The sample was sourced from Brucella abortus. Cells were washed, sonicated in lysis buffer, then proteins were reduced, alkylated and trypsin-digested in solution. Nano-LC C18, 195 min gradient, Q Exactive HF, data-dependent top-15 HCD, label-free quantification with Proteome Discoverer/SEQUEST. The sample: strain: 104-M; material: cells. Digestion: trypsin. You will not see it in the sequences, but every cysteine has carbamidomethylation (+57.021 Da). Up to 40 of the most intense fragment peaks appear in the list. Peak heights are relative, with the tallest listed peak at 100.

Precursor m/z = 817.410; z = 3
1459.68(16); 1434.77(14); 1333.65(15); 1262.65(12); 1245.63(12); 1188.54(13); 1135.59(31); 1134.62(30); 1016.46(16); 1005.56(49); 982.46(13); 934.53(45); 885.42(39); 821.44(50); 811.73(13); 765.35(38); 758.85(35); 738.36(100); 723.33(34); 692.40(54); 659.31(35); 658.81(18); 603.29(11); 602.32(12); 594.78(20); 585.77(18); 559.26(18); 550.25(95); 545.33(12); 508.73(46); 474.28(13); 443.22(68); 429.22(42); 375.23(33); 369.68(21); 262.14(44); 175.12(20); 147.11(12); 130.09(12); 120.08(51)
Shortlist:
* TLDRDHFMTAQEALEFGLIDK, probability 0.99
PTMs: none; Share of listed intensity explained: 80%; Cleavages seen: 14 of 20; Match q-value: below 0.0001; Organism: Brucella abortus; Neutral mass: 2449.208 Da
Assigned peaks: {"immonium F": 120.08, "y1-NH3": 130.09, "y1": 147.11, "y2": 262.14, "b6^2+": 369.68, "y3": 375.23, "b7^2+": 443.22, "b8^2+": 508.73, "y5": 545.33, "b9-H2O^2+": 550.25, "b9^2+": 559.26, "b10-H2O^2+": 585.77, "b10^2+": 594.78, "b11^2+": 658.81, "y6": 692.40, "b12^2+": 723.33, "b6": 738.36, "b13^2+": 758.85, "prec-NH3^3+": 811.73, "y7": 821.44, "b7": 885.42, "y8": 934.53, "y9": 1005.56, "b8": 1016.46, "y10": 1134.62, "b10": 1188.54, "y11-NH3": 1245.63, "y11": 1262.65, "y13": 1434.77}